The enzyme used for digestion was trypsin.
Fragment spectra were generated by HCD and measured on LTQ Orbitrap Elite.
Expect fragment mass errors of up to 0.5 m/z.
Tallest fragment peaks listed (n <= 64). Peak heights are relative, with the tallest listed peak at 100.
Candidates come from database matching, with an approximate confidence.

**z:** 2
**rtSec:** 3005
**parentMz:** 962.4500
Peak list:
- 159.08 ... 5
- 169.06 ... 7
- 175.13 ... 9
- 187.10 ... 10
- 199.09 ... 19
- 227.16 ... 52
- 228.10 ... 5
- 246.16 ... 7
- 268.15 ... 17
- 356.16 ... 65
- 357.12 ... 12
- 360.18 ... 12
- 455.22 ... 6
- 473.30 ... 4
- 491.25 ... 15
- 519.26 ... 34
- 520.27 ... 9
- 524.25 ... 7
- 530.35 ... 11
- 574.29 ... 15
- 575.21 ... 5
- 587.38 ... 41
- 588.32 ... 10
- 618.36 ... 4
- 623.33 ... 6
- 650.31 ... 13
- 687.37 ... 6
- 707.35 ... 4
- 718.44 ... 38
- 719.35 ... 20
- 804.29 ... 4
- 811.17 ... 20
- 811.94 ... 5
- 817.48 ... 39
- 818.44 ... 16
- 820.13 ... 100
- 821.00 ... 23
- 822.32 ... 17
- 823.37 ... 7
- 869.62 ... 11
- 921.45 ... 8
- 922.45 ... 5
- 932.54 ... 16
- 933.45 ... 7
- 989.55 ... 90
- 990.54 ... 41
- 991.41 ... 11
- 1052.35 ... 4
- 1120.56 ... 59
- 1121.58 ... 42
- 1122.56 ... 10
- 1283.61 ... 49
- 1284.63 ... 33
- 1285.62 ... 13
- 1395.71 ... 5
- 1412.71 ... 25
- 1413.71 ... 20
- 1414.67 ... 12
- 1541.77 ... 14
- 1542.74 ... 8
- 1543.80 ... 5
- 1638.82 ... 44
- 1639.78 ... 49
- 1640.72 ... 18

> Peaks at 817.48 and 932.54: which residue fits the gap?
Between the peaks lies a gap of 115.06, matching aspartate (D), for which the residue mass is 115.03.

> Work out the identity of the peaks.
820.13 -> y15²⁺; 989.55 -> y10; 1120.56 -> y11; 1283.61 -> y12; 1639.78 -> y15 isotope; 1638.82 -> y15; 1121.58 -> y11 isotope; 587.38 -> y6; 990.54 -> y10 isotope; 817.48 -> y8; 718.44 -> y7; 1284.63 -> y12 isotope; 1412.71 -> y13; 1413.71 -> y13 isotope; 719.35 -> y7 isotope; 268.15 -> b3-H2O; 932.54 -> y9; 818.44 -> y8 isotope; 1541.77 -> y14; 360.18 -> y3; 530.35 -> y5; 869.62 -> y16²⁺; 588.32 -> y6 isotope; 187.10 -> b2; 175.13 -> y1; 1542.74 -> y14 isotope; 933.45 -> y9 isotope; 246.16 -> y2; 169.06 -> b2-H2O; 623.33 -> b6-H2O; 455.22 -> y4-H2O; 1395.71 -> y13-NH3; 159.08 -> a2; 473.30 -> y4; 804.29 -> b7

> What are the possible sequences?
VSVPEEYMGDVMGGLNAR (confidence 0.99)

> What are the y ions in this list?
y1, y2, y3, y4, y5, y6, y7, y8, y9, y10, y11, y12, y13, y14, y15 and y16.

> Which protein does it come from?
Elongation factor G (fusA, B8I5N7, Ruminiclostridium cellulolyticum), residues 608 to 625.